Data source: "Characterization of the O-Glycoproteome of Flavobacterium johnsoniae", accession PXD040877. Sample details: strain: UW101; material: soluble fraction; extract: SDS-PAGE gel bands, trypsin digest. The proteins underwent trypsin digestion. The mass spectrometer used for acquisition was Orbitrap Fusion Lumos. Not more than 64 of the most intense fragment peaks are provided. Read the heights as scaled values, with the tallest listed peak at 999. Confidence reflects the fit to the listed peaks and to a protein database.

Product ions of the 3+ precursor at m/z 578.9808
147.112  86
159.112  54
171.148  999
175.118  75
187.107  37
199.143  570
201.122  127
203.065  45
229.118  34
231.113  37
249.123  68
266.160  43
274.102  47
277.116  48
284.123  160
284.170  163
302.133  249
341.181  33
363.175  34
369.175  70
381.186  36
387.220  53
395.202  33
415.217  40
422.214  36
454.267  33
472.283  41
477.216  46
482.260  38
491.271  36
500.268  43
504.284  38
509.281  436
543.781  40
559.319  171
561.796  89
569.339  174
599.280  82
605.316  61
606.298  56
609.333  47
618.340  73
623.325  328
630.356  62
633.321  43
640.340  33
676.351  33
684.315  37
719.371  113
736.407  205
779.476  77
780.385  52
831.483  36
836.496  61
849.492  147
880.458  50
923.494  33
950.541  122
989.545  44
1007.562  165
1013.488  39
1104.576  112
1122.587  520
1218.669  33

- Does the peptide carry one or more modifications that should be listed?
  None to report.

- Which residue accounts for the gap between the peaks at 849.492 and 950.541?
  Observed 101.049, residue mass 101.048, matched to threonine (T).

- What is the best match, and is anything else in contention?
  VVVSDLDGTLLNPQHK
How sure: confident, 99%
Also possible: none

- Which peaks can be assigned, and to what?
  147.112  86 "y1"
159.112  54 "internal VS-CO"
171.148  999 "a2"
175.118  75 "none"
187.107  37 "internal VS"
199.143  570 "b2"
201.122  127 "internal DL-CO"
203.065  45 "internal SD"
229.118  34 "internal DL"
231.113  37 "none"
249.123  68 "none"
266.160  43 "y2-H2O"
274.102  47 "internal DGT"
277.116  48 "none"
284.123  160 "internal VSD-H2O"
284.170  163 "y2"
302.133  249 "internal VSD"
341.181  33 "none"
363.175  34 "internal PQH"
369.175  70 "none"
381.186  36 "none"
387.220  53 "none"
395.202  33 "y3-NH3"
415.217  40 "internal VSDL"
422.214  36 "none"
454.267  33 "none"
472.283  41 "none"
477.216  46 "internal NPQH"
482.260  38 "b5-H2O"
491.271  36 "y4-H2O"
500.268  43 "b5"
504.284  38 "y9 2+"
509.281  436 "y4"
543.781  40 "none"
559.319  171 "none"
561.796  89 "y10 2+"
569.339  174 "none"
599.280  82 "none"
605.316  61 "none"
606.298  56 "y5-NH3"
609.333  47 "y11-H2O 2+"
618.340  73 "y11 2+"
623.325  328 "y5"
630.356  62 "none"
633.321  43 "none"
640.340  33 "none"
676.351  33 "none"
684.315  37 "none"
719.371  113 "y13 2+"
736.407  205 "y6"
779.476  77 "none"
780.385  52 "none"
831.483  36 "none"
836.496  61 "none"
849.492  147 "y7"
880.458  50 "none"
923.494  33 "none"
950.541  122 "y8"
989.545  44 "y9-H2O"
1007.562  165 "y9"
1013.488  39 "none"
1104.576  112 "y10-H2O"
1122.587  520 "y10"
1218.669  33 "none"

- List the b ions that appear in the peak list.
  b2 and b5.

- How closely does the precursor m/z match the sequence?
  The deviation from the calculated m/z of 578.9843 is -6.1 ppm.